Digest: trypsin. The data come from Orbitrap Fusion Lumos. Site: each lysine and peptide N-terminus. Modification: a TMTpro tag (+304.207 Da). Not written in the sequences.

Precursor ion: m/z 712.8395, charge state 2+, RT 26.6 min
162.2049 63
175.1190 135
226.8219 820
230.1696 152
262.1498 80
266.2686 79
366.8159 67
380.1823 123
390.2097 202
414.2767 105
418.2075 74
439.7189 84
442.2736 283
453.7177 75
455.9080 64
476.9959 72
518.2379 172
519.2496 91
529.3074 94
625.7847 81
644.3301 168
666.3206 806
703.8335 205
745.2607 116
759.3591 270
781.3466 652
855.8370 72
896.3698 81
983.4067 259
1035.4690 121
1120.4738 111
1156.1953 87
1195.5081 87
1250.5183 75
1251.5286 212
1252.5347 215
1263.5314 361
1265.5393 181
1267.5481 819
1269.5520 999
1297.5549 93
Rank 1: HSDDFEQSR
Match confidence: 99%
Modified residues: only the fixed ones | Chemical formula: C53[13C]7H90N16[15N]2O22 | Calculated monoisotopic mass: 1423.6653 Da | Precursor error: -0.6 ppm | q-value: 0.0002 | Neutral mass: 1423.664 Da
Peaks accounted for: [(175.1190, "y1+"), (262.1498, "y2+"), (380.1823, "b4++"), (390.2097, "y3+"), (414.2767, "a1+"), (442.2736, "b1+"), (453.7177, "b5++"), (518.2379, "b6++"), (519.2496, "y4+"), (529.3074, "b2+"), (625.7847, "b8++"), (644.3301, "b3+"), (666.3206, "y5+"), (703.8335, "prec-H2O++"), (759.3591, "b4+"), (781.3466, "y6+"), (896.3698, "y7+"), (983.4067, "y8+"), (1035.4690, "b6+")]